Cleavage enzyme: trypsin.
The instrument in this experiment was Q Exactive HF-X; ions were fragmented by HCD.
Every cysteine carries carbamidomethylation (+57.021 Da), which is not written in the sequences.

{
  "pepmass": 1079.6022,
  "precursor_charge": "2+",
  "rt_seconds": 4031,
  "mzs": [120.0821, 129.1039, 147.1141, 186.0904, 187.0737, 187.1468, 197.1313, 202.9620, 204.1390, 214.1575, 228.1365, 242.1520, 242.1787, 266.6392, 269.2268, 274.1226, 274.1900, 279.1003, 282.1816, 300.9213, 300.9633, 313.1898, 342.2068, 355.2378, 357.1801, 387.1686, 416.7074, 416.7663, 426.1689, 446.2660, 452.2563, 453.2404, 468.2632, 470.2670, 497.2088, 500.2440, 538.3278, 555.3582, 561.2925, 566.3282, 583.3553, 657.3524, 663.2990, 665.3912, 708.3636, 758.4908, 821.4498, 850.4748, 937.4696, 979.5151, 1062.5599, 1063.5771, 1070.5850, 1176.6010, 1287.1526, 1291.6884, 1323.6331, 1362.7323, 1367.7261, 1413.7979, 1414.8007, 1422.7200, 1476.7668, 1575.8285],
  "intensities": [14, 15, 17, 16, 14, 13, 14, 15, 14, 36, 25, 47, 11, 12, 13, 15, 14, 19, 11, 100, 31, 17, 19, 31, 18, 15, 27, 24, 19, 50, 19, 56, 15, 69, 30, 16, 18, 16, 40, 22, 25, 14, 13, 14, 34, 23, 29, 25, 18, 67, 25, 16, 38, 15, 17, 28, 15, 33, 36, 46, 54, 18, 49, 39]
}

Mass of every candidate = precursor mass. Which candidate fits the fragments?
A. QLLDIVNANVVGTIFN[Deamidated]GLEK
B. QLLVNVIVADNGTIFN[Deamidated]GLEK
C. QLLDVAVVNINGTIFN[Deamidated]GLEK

A = QLLDIVNANVVGTIFN[Deamidated]GLEK. b and y ions that find a matching peak: 14 for A, 8 for B and 9 for C.

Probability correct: 99%
Fragment assignments: 147.1141 -> y1, 446.2660 -> y4, 561.2925 -> y5, 708.3636 -> y6, 821.4498 -> y7, 979.5151 -> y9, 1291.6884 -> y12, 1362.7323 -> y13, 1476.7668 -> y14, 1575.8285 -> y15, 242.1520 -> b2, 355.2378 -> b3, 470.2670 -> b4, 583.3553 -> b5, 129.1039 -> y1-H2O, 452.2563 -> b4-H2O, 453.2404 -> b4-NH3, 566.3282 -> b5-NH3, 665.3912 -> b6-NH3, 850.4748 -> b8-NH3, 1063.5771 -> b10-NH3, 214.1575 -> a2, 555.3582 -> a5, 1070.5850 -> parent-H2O++, 186.0904 -> internal NA, 313.1898 -> internal NVV, 342.2068 -> internal LLD, 120.0821 -> imm. F